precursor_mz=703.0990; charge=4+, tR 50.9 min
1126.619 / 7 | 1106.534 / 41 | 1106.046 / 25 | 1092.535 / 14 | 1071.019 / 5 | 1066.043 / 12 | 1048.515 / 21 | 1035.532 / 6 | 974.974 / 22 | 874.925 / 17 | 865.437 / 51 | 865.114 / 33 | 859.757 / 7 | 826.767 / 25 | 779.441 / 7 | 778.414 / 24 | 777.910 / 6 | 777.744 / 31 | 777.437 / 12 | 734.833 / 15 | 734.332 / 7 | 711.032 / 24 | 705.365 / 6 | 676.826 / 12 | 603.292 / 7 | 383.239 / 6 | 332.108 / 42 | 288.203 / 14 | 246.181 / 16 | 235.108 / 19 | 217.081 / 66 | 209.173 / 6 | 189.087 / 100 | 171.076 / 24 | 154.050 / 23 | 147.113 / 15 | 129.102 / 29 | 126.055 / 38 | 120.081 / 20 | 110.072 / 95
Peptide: SEDFSLPAYMDRRDHPLPEVAHVK - probable
Precursor mass error: +0.5 ppm
Matched intensity: 60%
From protein: Cytochrome c oxidase subunit 4 isoform 1, mitochondrial (COX4I1, P13073)
Protein positions: 30-53
Taxon: Homo sapiens
Order not shown by the fragments: S1-E2, S5-L6, P7-D11, R12-D14, H15-L17, P18-A21
Marked peaks:
- 189.087: a2
- 110.072: immonium H
- 217.081: b2
- 332.108: b3
- 865.114: y22^3+
- 777.744: y20^3+
- 129.102: y1-H2O
- 826.767: y21^3+
- 711.032: y18^3+
- 120.081: immonium F
- 235.108: int FS
- 246.181: y2
- 147.113: y1
- 1066.043: y18^2+
- 777.437: y13^2+
- 779.441: y7
- 734.332: int PAYMDR
- 1126.619: y10
- 383.239: y3

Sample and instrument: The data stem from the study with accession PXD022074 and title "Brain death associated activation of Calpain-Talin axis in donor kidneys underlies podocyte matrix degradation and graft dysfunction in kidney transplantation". The sample material stems from Homo sapiens. Conditions of this sample: run type: fraction series; material: kidney cortex biopsy, pooled; fraction: gel slice 22. Proteins were proteolysed with trypsin. Measured on Q Exactive HF.